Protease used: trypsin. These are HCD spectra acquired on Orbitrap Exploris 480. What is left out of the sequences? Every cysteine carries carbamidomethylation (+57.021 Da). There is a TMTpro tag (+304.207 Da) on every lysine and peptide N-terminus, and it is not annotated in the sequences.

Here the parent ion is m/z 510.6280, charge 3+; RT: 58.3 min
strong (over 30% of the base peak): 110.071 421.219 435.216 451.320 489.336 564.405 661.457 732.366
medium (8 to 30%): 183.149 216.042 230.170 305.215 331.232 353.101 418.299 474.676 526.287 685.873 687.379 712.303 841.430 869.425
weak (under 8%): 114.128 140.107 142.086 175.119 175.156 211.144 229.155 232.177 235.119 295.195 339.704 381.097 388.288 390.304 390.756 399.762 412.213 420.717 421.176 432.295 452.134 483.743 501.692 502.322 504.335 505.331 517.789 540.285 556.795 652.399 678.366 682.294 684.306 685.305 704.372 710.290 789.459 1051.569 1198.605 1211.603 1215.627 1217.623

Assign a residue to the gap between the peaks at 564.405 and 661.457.
A gap of 97.052 fits proline (P), residue mass 97.053.

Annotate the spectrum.
y1 +K	451.320
y2 +L	564.405
y3 +P	661.457
y3^2	331.232
y4^2 +H	399.762
y6^2 +AY[+79.9663]	556.795
b1 +L	418.299
b2 +A	489.336
b3 +Y[+79.9663]	732.366
b4 +H	869.425
b4^2	435.216
b5^2 +P	483.743
b6^2 +L	540.285
a1	390.304
a3	704.372
a4	841.430
internal PL-CO	183.149
internal PL	211.144
internal HP	235.119
internal Y[+79.9663]H-CO	353.101
internal Y[+79.9663]H	381.097
internal AY[+79.9663]H	452.134
Imm-H	110.071
Imm-Y(ph)	216.042
intact tag	305.215

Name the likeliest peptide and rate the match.
LAY[+79.9663]HPLK, near certain, 99%

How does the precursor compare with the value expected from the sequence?
m/z calculated: 510.6294. Resulting error: -2.8 ppm.

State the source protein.
Protein Niban 2 (NIBAN2, Q96TA1), residues 395 to 401.